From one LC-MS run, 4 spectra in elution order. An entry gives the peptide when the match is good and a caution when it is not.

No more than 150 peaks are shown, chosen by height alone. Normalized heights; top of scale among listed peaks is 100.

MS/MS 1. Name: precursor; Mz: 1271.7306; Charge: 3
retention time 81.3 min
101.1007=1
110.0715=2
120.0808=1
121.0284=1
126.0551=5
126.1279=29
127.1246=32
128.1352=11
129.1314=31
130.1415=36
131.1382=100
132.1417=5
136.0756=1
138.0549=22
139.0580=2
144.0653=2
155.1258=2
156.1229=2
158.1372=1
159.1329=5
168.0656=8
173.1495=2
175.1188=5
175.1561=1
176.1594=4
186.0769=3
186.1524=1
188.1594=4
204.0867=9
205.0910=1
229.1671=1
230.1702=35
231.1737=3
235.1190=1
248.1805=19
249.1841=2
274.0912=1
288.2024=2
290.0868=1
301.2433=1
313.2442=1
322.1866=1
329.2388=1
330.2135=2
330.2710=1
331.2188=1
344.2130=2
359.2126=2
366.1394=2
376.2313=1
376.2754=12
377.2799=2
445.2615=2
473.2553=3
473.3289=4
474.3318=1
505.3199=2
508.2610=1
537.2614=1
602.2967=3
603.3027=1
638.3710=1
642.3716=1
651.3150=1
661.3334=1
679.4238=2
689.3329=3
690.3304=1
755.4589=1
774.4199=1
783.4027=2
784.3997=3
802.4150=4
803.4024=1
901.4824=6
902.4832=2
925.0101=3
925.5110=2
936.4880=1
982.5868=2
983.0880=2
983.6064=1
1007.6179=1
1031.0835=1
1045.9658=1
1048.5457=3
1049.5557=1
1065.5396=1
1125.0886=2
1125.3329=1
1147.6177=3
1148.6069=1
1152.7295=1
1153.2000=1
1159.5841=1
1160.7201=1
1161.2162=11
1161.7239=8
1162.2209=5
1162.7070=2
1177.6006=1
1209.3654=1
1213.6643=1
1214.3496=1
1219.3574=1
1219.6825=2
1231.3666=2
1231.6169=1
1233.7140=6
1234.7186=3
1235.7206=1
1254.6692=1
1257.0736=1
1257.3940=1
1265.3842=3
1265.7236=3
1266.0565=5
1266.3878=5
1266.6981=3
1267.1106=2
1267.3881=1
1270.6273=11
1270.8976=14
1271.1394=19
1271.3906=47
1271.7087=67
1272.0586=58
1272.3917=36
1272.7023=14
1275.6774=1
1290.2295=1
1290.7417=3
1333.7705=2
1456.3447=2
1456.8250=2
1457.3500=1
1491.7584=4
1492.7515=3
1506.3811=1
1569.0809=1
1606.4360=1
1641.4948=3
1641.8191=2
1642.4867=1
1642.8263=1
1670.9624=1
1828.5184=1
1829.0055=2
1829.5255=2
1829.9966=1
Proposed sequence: (tmt)-NEESLVFVQTDK(tmt)PIYK(tmt)PEQTVK(tmt)FR via the M+1 peak
Probability correct: 99%
Monoisotopic mass: 3811.1695 Da | Share of listed intensity explained: 52% | Bonds covered: 15 of 23 | Taxon: Bos taurus | Observed mass: 3812.170 Da (M+1 peak)
Annotation: 175.1188 is y1, 322.1866 is y2, 1007.6179 is y6, 1233.7140 is y8, 982.5868 is y12++, 1161.2162 is y13++, 1456.3447 is y18++, 344.2130 is b1, 473.2553 is b2, 602.2967 is b3, 689.3329 is b4, 802.4150 is b5, 901.4824 is b6, 1048.5457 is b7, 1147.6177 is b8, 1275.6774 is b9, 1491.7584 is b11, 925.0101 is b12++, 1290.2295 is b16++, 784.3997 is b5-H2O, 445.2615 is a2, 661.3334 is a4, 774.4199 is a5, 1265.3842 is parent-H2O+++, 1271.3906 is parent+++, 120.0808 is imm F, 136.0756 is imm Y, 230.1702 is tag ion, 126.1279 is tag reporter, 127.1246 is tag reporter, 128.1352 is tag reporter, 129.1314 is tag reporter, 130.1415 is tag reporter, 131.1382 is tag reporter, 132.1417 is tag reporter isotope, 231.1737 is tag ion isotope, 603.3027 is b3 isotope, 690.3304 is b4 isotope, 902.4832 is b6 isotope, 925.5110 is b12++ isotope, 983.0880 is y12++ isotope, 1049.5557 is b7 isotope, 1161.7239 is y13++ isotope, 1162.2209 is y13++ 2nd isotope, 1234.7186 is y8 isotope, 1235.7206 is y8 2nd isotope, 1265.7236 is parent-H2O+++ isotope, 1266.0565 is parent-H2O+++ 2nd isotope, 1266.3878 is parent-H2O+++ 3rd isotope, 1290.7417 is b16++ isotope, 1492.7515 is b11 isotope

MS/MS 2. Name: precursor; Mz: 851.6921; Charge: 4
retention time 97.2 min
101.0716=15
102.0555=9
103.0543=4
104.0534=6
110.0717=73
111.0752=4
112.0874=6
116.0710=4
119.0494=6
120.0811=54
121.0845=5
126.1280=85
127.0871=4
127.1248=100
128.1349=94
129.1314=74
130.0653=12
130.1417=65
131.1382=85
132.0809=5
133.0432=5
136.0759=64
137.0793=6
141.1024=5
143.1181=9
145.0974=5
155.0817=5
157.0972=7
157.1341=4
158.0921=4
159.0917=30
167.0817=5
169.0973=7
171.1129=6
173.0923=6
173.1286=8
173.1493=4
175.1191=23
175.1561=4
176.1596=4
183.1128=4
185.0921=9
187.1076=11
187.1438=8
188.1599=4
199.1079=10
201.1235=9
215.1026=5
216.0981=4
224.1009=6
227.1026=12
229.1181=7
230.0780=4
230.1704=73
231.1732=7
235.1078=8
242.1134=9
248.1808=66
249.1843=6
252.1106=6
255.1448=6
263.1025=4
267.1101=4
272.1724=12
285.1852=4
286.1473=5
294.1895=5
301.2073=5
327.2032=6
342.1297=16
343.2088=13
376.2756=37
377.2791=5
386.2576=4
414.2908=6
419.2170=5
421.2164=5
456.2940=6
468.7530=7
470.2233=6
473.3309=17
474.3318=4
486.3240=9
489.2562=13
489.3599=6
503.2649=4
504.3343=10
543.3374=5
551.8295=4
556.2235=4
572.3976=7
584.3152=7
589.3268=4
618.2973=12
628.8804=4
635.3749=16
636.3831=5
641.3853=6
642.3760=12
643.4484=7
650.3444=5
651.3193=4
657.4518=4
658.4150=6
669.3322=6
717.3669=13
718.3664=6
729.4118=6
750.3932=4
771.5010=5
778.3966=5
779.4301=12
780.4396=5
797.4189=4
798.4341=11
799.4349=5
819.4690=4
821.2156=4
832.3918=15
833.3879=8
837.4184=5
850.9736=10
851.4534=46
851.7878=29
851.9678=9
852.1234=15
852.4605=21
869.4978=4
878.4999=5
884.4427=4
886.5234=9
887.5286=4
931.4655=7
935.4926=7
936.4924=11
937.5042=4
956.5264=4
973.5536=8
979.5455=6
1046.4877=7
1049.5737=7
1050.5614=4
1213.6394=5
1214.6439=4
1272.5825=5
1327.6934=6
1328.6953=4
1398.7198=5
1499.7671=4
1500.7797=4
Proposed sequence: QK(tmt)TALDSPSGIDFSDITANSFTVHWIAPR
Probability correct: 99%
Monoisotopic mass: 3402.7411 Da | Share of listed intensity explained: 52% | Bonds covered: 18 of 28 | Taxon: Bos taurus | Observed mass: 3402.739 Da
Annotation: 175.1191 is y1, 272.1724 is y2, 343.2088 is y3, 456.2940 is y4, 642.3760 is y5, 779.4301 is y6, 878.4999 is y7, 979.5455 is y8, 1213.6394 is y10, 1327.6934 is y11, 1398.7198 is y12, 1499.7671 is y13, 750.3932 is y13++, 486.3240 is b2, 294.1895 is b3++, 658.4150 is b4, 771.5010 is b5, 886.5234 is b6, 973.5536 is b7, 158.0921 is y1-NH3, 255.1448 is y2-NH3, 285.1852 is b3-H2O++, 641.3853 is b4-NH3, 869.4978 is b6-NH3, 956.5264 is b7-NH3, 101.0716 is a1, 224.1009 is internal-PSG-H2O, 242.1134 is internal-PSG, 470.2233 is internal-PSGID, 110.0717 is imm H, 112.0874 is imm R-NH3, 120.0811 is imm F, 159.0917 is imm W, 230.1704 is tag ion, 126.1280 is tag reporter, 127.1248 is tag reporter, 128.1349 is tag reporter, 129.1314 is tag reporter, 130.1417 is tag reporter, 131.1382 is tag reporter, 111.0752 is imm H isotope, 121.0845 is imm F isotope, 231.1732 is tag ion isotope, 780.4396 is y6 isotope, 887.5286 is b6 isotope, 1214.6439 is y10 isotope, 1328.6953 is y11 isotope, 1500.7797 is y13 isotope

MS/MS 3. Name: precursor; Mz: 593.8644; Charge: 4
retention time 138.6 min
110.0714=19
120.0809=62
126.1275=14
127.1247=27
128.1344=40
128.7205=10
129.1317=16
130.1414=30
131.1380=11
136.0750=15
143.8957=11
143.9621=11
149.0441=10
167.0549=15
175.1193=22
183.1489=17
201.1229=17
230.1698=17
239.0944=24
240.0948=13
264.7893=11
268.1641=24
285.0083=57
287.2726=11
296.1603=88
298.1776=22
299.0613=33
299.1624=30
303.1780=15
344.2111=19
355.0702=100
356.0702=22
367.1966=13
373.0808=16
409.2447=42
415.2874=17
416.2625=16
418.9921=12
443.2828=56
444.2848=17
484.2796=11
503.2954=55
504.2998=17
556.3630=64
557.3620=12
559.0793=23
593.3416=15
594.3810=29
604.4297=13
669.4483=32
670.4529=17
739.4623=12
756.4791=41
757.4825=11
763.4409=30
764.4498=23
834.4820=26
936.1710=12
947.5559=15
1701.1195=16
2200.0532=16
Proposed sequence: (tmt)-NVILSPLSVSIALAFLSLGAR via the M+2 peak
Probability correct: 99%
Monoisotopic mass: 2369.4249 Da | Share of listed intensity explained: 51% | Bonds covered: 12 of 20 | Observed mass: 2371.428 Da (M+2 peak)
Annotation: 175.1193 is y1, 303.1780 is y3, 416.2625 is y4, 503.2954 is y5, 763.4409 is y7, 834.4820 is y8, 947.5559 is y9, 344.2111 is b1, 443.2828 is b2, 556.3630 is b3, 669.4483 is b4, 756.4791 is b5, 739.4623 is b5-NH3, 415.2874 is a2, 201.1229 is internal-LS, 298.1776 is internal-LSP, 120.0809 is imm F, 230.1698 is tag ion, 126.1275 is tag reporter, 127.1247 is tag reporter, 128.1344 is tag reporter, 129.1317 is tag reporter, 130.1414 is tag reporter, 131.1380 is tag reporter, 444.2848 is b2 isotope, 504.2998 is y5 isotope, 557.3620 is b3 isotope, 670.4529 is b4 isotope, 757.4825 is b5 isotope, 764.4498 is y7 isotope

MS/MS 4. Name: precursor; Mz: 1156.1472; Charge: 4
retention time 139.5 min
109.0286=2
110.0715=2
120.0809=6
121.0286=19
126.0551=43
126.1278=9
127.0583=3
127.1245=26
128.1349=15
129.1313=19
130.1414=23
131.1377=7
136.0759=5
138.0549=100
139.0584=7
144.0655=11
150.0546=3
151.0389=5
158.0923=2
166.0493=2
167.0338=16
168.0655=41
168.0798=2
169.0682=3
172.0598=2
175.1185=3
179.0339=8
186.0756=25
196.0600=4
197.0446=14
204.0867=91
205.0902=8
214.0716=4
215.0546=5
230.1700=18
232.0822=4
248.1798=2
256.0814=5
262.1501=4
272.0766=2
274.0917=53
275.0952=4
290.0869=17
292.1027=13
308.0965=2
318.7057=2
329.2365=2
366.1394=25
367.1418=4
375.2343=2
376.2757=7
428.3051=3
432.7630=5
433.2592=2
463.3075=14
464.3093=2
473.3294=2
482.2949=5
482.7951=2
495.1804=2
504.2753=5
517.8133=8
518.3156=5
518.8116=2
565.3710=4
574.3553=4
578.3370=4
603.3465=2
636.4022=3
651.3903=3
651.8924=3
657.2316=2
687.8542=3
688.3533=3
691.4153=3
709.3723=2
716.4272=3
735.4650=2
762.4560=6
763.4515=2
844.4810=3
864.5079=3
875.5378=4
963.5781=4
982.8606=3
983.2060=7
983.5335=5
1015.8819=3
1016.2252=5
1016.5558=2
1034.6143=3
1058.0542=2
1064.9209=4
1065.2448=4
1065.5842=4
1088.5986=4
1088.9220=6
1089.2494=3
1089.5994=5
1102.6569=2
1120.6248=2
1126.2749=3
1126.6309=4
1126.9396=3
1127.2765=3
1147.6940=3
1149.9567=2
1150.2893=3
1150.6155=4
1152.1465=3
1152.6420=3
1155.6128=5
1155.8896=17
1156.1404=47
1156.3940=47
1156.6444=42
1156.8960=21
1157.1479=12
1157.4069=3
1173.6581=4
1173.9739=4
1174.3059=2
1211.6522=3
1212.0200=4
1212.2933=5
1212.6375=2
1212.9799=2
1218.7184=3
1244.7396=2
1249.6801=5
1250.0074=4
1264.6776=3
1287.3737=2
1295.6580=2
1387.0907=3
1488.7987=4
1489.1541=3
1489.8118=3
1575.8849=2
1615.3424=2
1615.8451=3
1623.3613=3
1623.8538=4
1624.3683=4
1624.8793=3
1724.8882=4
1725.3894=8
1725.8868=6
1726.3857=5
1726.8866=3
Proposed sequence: (tmt)-SSAYAAFQYRPPSTWLTAYVVK(tmt)VFALAANLIAIDSK(tmt) via the M+1 peak
Probability correct: 45%
Competing matches: (tmt)-SSAYAAFQ(deam)YRPPSTWLTAYVVK(tmt)VFALAANLIAIDSK(tmt) (15%); none of these (40%)
Deamidation and a 13C precursor both add about 1 Da.
Observed mass: 4620.560 Da (M+1 peak)
Annotation for the first candidate: 376.2757 is y1, 463.3075 is y2, 578.3370 is y3, 691.4153 is y4, 762.4560 is y5, 875.5378 is y6, 1102.6569 is y8, 1244.7396 is y10, 709.3723 is b5, 687.8542 is b10++, 982.8606 is b22+++, 1015.8819 is b23+++, 1064.9209 is b24+++, 1088.5986 is b25+++, 1126.2749 is b26+++, 1149.9567 is b27+++, 1173.6581 is b28+++, 1211.6522 is b29+++, 1623.3613 is b25-H2O++, 120.0809 is imm F, 136.0759 is imm Y, 230.1700 is tag ion, 126.1278 is tag reporter, 127.1245 is tag reporter, 128.1349 is tag reporter, 129.1313 is tag reporter, 130.1414 is tag reporter, 131.1377 is tag reporter, 464.3093 is y2 isotope, 688.3533 is b10++ isotope, 1016.2252 is b23+++ isotope, 1016.5558 is b23+++ 2nd isotope, 1150.2893 is b27+++ isotope, 1150.6155 is b27+++ 2nd isotope, 1623.8538 is b25-H2O++ isotope, 1624.3683 is b25-H2O++ 2nd isotope, 1624.8793 is b25-H2O++ 3rd isotope

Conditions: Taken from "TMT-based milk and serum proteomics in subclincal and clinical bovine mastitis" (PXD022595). Organism: Bos taurus. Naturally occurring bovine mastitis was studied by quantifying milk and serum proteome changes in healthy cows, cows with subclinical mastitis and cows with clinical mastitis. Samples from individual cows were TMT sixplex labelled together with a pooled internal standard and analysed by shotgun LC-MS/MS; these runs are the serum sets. BCA protein assay; 35 µg protein reduced (DTT), alkylated (IAA), acetone-precipitated, trypsin-digested; TMT sixplex labelling with pooled internal standard; DDA LC-MS/MS on Q Exactive. Sample details: material: serum. Cleaved with trypsin. Measurements were performed with Q Exactive as the instrument.